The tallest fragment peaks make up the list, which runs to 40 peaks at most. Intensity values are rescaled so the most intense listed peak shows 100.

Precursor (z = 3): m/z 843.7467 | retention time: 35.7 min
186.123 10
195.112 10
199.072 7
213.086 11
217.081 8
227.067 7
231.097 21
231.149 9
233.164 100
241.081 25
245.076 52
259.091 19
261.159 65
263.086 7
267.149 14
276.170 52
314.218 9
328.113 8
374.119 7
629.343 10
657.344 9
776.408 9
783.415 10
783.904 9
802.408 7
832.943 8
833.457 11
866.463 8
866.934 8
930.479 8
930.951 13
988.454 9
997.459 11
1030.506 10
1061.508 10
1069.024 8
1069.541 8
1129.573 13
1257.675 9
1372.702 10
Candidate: IFFKGKWERPFEVKDTEEED (prob. 90%)
Mods: none
Molecular formula: C117H169N27O36
Monoisotopic mass: 2528.2224 Da
Intensity explained: 70%
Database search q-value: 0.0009
Source protein: Alpha-1-antitrypsin (SERPINA1, P01009)
Organism: Homo sapiens
Residues the ladder does not order: I1-F2, G5-E12, K14-E17, E19-D20
Peak assignments: int(KG) (186.123), int(DT-H2O) (199.072), int(TE-H2O) (213.086), int(DT) (217.081), int(TE) (231.097), a2 (233.164), int(EE-H2O) (241.081), y2-H2O (245.076), int(EE) (259.091), b2 (261.159), y2 (263.086), int(FK) (276.170), int(KGK) (314.218), y3-H2O (374.119), b12++ (783.415), b13++ (832.943), y16-H2O++ (988.454), y16++ (997.459), y17++ (1061.508), b17++ (1069.541)

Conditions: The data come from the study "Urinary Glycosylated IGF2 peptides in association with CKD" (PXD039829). The sample under study is from Homo sapiens. Conditions of this sample: material: urine; method: CE-MS/MS, Orbitrap Velos, positive mode, HCD. Protease: none.